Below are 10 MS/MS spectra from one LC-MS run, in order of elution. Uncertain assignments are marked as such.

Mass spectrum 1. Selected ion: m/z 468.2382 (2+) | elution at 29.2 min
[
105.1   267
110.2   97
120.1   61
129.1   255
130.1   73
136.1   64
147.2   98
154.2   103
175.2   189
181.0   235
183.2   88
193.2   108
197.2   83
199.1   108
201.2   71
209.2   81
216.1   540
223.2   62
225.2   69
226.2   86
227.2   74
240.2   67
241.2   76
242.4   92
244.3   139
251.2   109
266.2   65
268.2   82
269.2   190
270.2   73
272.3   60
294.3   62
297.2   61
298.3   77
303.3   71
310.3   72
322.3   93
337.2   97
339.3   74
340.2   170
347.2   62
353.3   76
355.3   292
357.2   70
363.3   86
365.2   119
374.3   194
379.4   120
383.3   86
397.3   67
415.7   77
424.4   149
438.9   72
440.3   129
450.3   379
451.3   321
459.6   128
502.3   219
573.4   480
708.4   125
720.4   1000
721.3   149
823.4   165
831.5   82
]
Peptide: SQFAQAQR, 99%
Labelled peaks: 120.1 -> imm(F), 175.2 -> y1, 199.1 -> b2-NH3, 216.1 -> b2, 303.3 -> y2, 357.2 -> y3-NH3, 363.3 -> b3, 374.3 -> y3, 502.3 -> y4, 573.4 -> y5, 720.4 -> y6, 721.3 -> y6 isotope, 831.5 -> y7-NH3

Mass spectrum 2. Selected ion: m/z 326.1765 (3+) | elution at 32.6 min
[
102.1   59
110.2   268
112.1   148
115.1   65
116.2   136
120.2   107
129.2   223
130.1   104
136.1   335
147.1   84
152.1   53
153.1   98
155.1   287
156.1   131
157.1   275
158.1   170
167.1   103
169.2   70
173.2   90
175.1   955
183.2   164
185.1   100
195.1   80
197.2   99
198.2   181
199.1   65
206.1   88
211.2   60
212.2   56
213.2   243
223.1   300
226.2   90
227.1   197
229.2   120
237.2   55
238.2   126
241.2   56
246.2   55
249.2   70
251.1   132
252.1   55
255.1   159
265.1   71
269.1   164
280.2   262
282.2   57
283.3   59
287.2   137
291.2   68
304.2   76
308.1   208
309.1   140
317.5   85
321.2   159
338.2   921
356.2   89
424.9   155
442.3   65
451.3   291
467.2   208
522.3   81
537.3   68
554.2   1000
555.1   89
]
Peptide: unknown

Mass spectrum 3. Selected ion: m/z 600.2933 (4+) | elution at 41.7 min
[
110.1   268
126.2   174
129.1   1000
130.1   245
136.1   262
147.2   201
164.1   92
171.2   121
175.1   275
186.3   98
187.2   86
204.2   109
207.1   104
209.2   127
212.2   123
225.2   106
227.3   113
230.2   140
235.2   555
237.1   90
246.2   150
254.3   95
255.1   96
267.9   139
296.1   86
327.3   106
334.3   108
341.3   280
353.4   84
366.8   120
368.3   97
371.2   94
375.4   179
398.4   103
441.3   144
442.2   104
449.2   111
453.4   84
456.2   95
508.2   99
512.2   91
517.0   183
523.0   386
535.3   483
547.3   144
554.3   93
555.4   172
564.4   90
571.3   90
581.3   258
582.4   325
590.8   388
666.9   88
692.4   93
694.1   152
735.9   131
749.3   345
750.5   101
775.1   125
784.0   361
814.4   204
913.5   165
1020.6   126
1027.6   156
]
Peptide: unassigned

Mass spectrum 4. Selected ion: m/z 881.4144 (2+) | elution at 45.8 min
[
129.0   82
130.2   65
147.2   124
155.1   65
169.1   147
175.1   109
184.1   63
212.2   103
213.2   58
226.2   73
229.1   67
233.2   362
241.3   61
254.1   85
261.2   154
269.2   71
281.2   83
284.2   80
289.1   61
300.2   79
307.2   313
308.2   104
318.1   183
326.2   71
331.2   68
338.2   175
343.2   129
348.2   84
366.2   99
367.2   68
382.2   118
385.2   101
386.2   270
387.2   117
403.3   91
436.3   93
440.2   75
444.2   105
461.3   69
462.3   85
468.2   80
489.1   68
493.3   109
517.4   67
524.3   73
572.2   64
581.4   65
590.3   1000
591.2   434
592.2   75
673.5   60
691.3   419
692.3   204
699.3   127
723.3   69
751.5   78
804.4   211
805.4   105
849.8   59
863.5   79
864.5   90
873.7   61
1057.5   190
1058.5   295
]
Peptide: no confident match

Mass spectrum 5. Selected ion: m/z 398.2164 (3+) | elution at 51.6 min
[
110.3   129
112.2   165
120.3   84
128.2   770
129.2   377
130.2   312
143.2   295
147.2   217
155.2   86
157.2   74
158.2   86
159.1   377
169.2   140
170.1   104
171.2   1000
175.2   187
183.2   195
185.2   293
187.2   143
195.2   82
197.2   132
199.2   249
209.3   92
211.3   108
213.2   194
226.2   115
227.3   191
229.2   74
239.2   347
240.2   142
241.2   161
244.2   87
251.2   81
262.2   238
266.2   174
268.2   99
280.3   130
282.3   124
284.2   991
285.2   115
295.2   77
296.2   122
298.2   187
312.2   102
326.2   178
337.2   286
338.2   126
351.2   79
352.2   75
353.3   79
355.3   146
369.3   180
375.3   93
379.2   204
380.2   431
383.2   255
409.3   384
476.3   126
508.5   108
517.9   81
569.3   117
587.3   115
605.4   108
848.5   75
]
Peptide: no peptide assigned

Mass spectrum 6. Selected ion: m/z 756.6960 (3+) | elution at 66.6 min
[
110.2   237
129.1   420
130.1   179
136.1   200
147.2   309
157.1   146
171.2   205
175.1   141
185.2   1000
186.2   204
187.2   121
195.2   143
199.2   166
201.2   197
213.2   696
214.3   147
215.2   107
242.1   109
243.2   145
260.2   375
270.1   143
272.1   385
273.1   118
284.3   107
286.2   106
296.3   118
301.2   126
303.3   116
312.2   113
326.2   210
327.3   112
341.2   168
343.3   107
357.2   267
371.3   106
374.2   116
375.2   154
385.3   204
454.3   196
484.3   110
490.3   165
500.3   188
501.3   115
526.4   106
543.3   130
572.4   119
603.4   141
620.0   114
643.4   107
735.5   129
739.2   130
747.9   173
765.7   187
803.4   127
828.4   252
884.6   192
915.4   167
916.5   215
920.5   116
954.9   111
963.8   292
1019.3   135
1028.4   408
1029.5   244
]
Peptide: unassigned

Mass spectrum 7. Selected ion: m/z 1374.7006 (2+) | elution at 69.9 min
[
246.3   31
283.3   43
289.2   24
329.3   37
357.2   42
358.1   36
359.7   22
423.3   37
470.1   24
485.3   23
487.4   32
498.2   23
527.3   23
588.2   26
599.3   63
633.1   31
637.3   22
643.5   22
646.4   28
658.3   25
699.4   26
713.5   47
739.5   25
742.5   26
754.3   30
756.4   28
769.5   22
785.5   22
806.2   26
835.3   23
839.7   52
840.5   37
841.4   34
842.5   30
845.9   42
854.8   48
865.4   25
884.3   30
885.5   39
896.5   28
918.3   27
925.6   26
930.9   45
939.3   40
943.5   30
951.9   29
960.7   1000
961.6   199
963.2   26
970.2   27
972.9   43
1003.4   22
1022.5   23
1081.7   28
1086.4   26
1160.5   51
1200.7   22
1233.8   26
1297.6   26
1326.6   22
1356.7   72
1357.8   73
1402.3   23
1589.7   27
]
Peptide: unidentified

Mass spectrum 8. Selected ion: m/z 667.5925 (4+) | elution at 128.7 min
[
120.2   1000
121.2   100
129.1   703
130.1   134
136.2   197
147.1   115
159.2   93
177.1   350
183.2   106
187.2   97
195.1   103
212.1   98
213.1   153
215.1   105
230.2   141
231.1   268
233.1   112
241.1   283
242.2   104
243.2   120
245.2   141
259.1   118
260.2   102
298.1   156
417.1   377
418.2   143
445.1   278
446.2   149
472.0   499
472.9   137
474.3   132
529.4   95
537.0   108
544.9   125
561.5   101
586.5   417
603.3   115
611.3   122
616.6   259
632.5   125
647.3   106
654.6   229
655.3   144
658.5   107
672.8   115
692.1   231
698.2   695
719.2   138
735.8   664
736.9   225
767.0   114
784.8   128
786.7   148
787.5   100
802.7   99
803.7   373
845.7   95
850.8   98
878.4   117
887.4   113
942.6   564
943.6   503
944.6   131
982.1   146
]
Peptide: unknown

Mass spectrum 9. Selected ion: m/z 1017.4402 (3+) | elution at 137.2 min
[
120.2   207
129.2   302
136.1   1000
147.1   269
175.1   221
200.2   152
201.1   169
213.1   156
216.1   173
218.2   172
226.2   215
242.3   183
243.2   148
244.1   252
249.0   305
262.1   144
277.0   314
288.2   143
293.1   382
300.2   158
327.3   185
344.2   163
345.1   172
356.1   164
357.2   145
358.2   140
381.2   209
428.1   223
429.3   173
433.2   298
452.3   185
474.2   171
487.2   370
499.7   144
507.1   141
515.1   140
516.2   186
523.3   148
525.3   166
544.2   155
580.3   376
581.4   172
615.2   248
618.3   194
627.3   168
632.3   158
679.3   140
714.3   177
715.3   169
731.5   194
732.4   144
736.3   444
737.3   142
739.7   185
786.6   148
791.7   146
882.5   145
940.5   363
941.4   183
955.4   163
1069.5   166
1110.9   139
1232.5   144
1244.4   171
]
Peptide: none found

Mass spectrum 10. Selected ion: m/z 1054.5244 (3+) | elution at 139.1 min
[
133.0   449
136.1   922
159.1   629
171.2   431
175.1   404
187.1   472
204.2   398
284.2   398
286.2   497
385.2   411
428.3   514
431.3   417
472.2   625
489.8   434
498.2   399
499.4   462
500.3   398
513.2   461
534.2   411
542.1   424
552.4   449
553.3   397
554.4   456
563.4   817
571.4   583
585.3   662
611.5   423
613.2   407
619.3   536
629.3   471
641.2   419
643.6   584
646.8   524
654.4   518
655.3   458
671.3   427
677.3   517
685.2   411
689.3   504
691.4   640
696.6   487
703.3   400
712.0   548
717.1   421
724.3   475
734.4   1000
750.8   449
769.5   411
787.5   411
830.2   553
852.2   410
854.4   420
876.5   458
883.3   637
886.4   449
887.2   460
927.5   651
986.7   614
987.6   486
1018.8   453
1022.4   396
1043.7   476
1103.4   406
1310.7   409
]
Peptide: unidentified

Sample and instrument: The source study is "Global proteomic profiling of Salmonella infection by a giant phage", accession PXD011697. Sample origin: Salmonella phage SPN3US. Conditions of this sample: material: cells; medium: M9CA medium with glucose. Enzyme: trypsin. Data were collected on Orbitrap Fusion Lumos. MS2 resolution: low (0.5 m/z tolerance).